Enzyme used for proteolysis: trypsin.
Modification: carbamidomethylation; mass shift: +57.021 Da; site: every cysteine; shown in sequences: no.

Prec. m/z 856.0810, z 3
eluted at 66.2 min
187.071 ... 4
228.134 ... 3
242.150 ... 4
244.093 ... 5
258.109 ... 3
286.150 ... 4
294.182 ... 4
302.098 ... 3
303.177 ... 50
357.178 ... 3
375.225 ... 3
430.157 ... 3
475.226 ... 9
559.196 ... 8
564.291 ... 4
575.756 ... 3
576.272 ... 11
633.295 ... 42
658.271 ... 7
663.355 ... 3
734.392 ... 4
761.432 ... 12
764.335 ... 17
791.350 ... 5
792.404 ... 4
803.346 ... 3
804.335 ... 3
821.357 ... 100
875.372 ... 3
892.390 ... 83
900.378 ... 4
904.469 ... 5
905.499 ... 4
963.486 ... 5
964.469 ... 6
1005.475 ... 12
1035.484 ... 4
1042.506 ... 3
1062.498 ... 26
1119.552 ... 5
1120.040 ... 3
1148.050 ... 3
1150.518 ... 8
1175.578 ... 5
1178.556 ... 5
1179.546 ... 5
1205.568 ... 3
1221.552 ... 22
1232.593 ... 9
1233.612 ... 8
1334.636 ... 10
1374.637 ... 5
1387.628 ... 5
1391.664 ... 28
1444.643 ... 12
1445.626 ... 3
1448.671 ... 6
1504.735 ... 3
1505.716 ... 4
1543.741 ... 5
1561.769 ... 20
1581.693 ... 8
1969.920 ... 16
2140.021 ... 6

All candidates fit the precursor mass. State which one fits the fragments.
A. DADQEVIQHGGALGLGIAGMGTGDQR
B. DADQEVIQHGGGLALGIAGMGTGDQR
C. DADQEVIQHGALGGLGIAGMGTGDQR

Choose A, DADQEVIQHGGALGLGIAGMGTGDQR. The number of matched b and y ions is 23 for A, 20 for B and 20 for C.

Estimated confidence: very high
What each peak is: 821.357 y_8 | 892.390 y_9 | 303.177 y_2 | 633.295 y_6 | 1391.664 b_14 | 1062.498 y_11 | 1221.552 b_12 | 1561.769 b_16 | 764.335 y_7 | 1005.475 y_10 | 576.272 y_5 | 1334.636 b_13 | 1232.593 y_13 | 475.226 y_4 | 1150.518 b_11 | 559.196 b_5 | 658.271 b_6 | 244.093 internal DQ | 1543.741 b_16-H2O | 1175.578 y_12 | 1374.637 b_14-NH3 | 286.150 y_2-NH3 | 187.071 b_2 | 242.150 internal IQ | 228.134 internal GLG | 875.372 y_9-NH3 | 430.157 b_4 | 302.098 b_3 | 804.335 y_8-NH3 | 1504.735 b_15 | 357.178 internal QEV | 258.109 internal QE | 575.756 b_11++ | 803.346 y_8-H2O